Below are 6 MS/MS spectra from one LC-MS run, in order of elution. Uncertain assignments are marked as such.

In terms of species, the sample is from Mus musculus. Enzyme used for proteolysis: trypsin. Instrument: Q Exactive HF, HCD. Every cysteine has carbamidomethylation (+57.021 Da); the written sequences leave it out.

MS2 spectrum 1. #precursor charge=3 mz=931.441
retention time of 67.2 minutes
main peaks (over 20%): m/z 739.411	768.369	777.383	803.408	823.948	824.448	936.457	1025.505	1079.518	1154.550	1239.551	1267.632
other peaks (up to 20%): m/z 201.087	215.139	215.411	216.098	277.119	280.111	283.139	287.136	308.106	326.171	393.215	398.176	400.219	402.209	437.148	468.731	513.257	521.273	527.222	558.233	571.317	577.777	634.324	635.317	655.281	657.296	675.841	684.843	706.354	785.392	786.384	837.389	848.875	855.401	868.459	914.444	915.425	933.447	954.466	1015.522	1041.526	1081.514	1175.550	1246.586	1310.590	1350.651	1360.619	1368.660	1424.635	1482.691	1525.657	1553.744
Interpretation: (+26.02)-AYHEQLSVAEITNACFEPANQM(+15.99)VK (prob. 0.70) / anything else (prob. 0.30)
Fragment matches: 393.22 (y3), 521.27 (y4), 635.32 (y5), 706.35 (y6), 803.41 (y7), 402.21 (y7^2+), 1079.52 (y9), 1239.55 (y10), 1310.59 (y11), 1424.64 (y12), 527.22 (b4), 655.28 (b5), 768.37 (b6), 855.40 (b7), 954.47 (b8), 1025.51 (b9), 513.26 (b9^2+), 1154.55 (b10), 577.78 (b10^2+), 1267.63 (b11), 634.32 (b11^2+), 684.84 (b12^2+), 1553.74 (b14), 777.38 (b14^2+), 571.32 (y5-CH4SO), 739.41 (y7-CH4SO), 786.38 (y7-NH3), 914.44 (y8-H2O), 915.43 (y8-NH3), 1015.52 (y9-CH4SO), 1175.55 (y10-CH4SO), 1246.59 (y11-CH4SO), 837.39 (b7-H2O), 936.46 (b8-H2O), 468.73 (b8-H2O^2+), 1350.65 (b12-H2O), 675.84 (b12-H2O^2+), 848.88 (b15-NH3^2+), 201.09 (internal AE), 215.14 (internal IT), 216.10 (internal TN), 277.12 (internal FE), 280.11 (internal CF-CO), 283.14 (internal PAN), 287.14 (internal TNA), 308.11 (internal CF), 400.22 (internal ITNA), 437.15 (internal CFE), 558.23 (internal YHEQ)

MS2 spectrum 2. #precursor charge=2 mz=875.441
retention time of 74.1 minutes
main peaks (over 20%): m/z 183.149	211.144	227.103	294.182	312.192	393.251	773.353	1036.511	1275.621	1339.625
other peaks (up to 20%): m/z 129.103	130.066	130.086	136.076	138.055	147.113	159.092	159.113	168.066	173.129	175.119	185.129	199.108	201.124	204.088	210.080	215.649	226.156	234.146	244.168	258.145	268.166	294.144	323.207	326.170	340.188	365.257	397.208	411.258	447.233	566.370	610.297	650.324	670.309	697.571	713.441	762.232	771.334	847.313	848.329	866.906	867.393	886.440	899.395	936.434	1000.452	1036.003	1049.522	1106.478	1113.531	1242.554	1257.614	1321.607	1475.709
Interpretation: (+26.02)-ALTVPELTQQM(+15.99)FDSK (prob. 0.85) / anything else (prob. 0.15)
Fragment matches: 147.11 (y1), 234.15 (y2), 771.33 (y6), 899.40 (y7), 1000.45 (y8), 1113.53 (y9), 1242.55 (y10), 1339.63 (y11), 670.31 (y11^2+), 211.14 (b2), 312.19 (b3), 411.26 (b4), 129.10 (y1-H2O), 130.09 (y1-NH3), 1049.52 (y9-CH4SO), 1275.62 (y11-CH4SO), 1321.61 (y11-H2O), 294.18 (b3-H2O), 393.25 (b4-H2O), 183.15 (a2), 173.13 (internal TV-CO), 199.11 (internal PE-CO), 201.12 (internal TV), 227.10 (internal PE), 326.17 (internal VPE), 340.19 (internal PEL)

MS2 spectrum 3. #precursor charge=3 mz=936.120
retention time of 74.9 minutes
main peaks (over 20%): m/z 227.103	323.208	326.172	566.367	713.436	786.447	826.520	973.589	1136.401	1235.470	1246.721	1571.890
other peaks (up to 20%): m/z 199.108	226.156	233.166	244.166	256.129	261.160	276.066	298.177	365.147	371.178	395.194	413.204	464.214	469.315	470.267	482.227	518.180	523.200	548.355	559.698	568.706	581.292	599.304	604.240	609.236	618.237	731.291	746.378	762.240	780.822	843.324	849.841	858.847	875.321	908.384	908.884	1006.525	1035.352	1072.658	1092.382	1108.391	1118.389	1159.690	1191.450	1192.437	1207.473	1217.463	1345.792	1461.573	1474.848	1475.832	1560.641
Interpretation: GPPCPPCPAPEFEGGPSVFLFPPKPK (prob. 0.90)
Fragment matches: 244.17 (y2), 469.32 (y4), 566.37 (y5), 713.44 (y6), 826.52 (y7), 973.59 (y8), 1072.66 (y9), 1159.69 (y10), 226.16 (y2-H2O), 323.21 (internal PPK), 395.19 (internal PAPE)

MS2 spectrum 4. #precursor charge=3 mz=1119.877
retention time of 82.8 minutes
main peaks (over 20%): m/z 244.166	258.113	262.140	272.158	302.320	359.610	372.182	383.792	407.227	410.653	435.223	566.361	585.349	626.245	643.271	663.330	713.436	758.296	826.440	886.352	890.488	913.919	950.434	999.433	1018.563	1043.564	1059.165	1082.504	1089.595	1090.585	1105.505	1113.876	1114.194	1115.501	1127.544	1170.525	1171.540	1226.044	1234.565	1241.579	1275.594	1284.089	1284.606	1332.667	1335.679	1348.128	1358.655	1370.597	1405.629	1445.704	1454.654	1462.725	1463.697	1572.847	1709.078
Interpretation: LASYLDKVQALEEANNDLENKIQDW(+31.99)YDK (prob. 0.85) / anything else (prob. 0.15)
Fragment matches: 262.14 (y2), 643.27 (y4), 758.30 (y5), 886.35 (y6), 999.43 (y7), 1127.54 (y8), 1241.58 (y9), 1370.60 (y10), 913.92 (y14^2+), 1170.53 (y19^2+), 1234.57 (y20^2+), 1284.09 (y21^2+), 1348.13 (y22^2+), 272.16 (b3), 435.22 (b4), 663.33 (b6), 890.49 (b8), 1018.56 (b9), 1089.60 (b10), 626.25 (y4-NH3), 1226.04 (y20-NH3^2+), 1275.59 (y21-NH3^2+), 244.17 (a3), 407.23 (a4), 1113.88 (parent-H2O^3+), 1114.19 (parent-NH3^3+)

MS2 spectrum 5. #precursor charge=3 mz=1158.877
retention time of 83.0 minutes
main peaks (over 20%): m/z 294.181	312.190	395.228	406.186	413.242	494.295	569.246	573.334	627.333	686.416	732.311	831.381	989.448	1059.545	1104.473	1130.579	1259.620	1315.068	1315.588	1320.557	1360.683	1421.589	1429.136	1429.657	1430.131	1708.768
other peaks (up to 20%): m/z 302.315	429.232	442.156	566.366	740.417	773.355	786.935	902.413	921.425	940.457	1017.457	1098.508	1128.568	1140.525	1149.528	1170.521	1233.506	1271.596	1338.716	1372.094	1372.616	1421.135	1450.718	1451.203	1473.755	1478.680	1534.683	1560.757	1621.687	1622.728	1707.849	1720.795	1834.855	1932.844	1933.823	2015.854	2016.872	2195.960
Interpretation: (+26.02)-ATLTVDKSSSTAYM(+15.99)QLNSLTSEDSAVYYCAR (prob. 0.90)
Fragment matches: 406.19 (y3), 569.25 (y4), 732.31 (y5), 831.38 (y6), 902.41 (y7), 989.45 (y8), 1104.47 (y9), 1233.51 (y10), 1320.56 (y11), 1421.59 (y12), 1534.68 (y13), 1621.69 (y14), 312.19 (b3), 413.24 (b4), 627.33 (b6), 1170.52 (y20-H2O^2+), 294.18 (b3-H2O), 395.23 (b4-H2O), 494.30 (b5-H2O), 429.23 (internal LTVD)

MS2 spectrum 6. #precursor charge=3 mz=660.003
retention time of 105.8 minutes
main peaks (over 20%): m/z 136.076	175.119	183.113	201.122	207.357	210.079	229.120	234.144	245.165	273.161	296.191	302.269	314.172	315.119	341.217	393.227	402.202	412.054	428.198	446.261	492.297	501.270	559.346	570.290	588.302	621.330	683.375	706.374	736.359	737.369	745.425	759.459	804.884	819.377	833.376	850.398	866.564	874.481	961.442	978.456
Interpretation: (+26.02)-VFEVSLADLQNDEVAFR (prob. 0.90)
Fragment matches: 175.12 (y1), 393.23 (y3), 492.30 (y4), 621.33 (y5), 736.36 (y6), 850.40 (y7), 978.46 (y8), 273.16 (b2), 402.20 (b3), 501.27 (b4), 588.30 (b5), 833.38 (y7-NH3), 961.44 (y8-NH3), 570.29 (b5-H2O), 683.38 (b6-H2O), 245.17 (a2), 183.11 (internal SL-H2O), 201.12 (internal SL), 229.12 (internal EV)